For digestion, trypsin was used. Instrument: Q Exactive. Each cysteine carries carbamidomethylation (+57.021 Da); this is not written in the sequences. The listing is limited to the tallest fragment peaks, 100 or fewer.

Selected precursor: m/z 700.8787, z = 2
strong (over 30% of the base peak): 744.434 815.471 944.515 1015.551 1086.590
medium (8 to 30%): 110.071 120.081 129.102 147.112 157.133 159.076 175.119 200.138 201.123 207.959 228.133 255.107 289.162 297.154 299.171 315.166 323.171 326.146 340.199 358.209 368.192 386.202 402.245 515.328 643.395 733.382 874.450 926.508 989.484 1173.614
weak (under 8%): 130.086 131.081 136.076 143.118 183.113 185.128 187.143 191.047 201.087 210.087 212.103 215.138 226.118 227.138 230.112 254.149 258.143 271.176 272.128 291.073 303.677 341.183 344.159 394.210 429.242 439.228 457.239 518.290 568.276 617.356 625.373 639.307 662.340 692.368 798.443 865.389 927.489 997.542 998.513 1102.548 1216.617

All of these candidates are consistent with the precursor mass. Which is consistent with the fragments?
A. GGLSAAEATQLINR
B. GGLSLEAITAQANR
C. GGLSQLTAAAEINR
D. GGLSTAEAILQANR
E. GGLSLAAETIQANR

Answer: A
Looking at matched b and y ions, we get 14 for A, 6 for B, 7 for C, 6 for D and 6 for E.

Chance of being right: 99%
Explained peaks: 175.12 is y1, 289.16 is y2, 402.25 is y3, 515.33 is y4, 744.43 is y6, 815.47 is y7, 944.52 is y8, 1015.55 is y9, 1086.59 is y10, 1173.61 is y11, 228.13 is b3, 315.17 is b4, 386.20 is b5, 457.24 is b6, 798.44 is y7-NH3, 926.51 is y8-H2O, 927.49 is y8-NH3, 997.54 is y9-H2O, 297.15 is b4-H2O, 368.19 is b5-H2O, 439.23 is b6-H2O, 568.28 is b7-H2O, 639.31 is b8-H2O, 200.14 is a3, 358.21 is a5, 429.24 is a6, 692.37 is parent-NH3 2+, 131.08 is internal-SA-CO, 159.08 is internal-SA, 183.11 is internal-LS-H2O, 201.09 is internal-AE, 201.12 is internal-LS, 212.10 is internal-TQ-H2O, 230.11 is internal-TQ, 258.14 is internal-GLS
Probably co-isolated: AINIDEQVETLR, 2+, precursor 700.87. Ions: 185.13 is b2, 299.17 is b3, 518.29 is y4, 989.48 is y8, 1216.62 is y10